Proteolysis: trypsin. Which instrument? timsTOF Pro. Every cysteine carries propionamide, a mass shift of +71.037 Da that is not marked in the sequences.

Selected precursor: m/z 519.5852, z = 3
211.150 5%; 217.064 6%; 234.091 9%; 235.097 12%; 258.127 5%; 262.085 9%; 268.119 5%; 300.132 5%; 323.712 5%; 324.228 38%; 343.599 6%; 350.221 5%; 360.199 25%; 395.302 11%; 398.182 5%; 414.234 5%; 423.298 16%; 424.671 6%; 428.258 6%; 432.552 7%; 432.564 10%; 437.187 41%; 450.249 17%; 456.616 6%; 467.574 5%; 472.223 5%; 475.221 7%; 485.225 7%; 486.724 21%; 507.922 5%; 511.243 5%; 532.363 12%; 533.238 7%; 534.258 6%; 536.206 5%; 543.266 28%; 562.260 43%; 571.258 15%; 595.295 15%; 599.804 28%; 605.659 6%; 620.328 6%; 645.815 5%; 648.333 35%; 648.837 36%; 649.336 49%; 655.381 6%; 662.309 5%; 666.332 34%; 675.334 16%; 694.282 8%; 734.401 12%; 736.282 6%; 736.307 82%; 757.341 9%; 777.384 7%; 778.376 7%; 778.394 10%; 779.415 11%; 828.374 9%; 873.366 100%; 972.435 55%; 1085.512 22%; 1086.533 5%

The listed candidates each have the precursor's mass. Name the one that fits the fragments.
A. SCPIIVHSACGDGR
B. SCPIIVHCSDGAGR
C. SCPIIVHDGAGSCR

SCPIIVHCSDGAGR, candidate B. Matched b and y ions per candidate: 11 for A, 14 for B and 11 for C.

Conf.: confident
Assignments:
234.091 a2
262.085 b2
324.228 PII internal
350.221 IVH internal
360.199 y4
423.298 PIIV internal
437.187 y8++
472.223 b4
475.221 y5
486.724 y9++
534.258 y10-H2O++
543.266 y10++
562.260 y6
599.804 y11++
648.333 y12++
648.837 y12++ isotope
649.336 y12++ 2nd isotope
734.401 PIIVHC internal
736.307 y7
873.366 y8
972.435 y9
1085.512 y10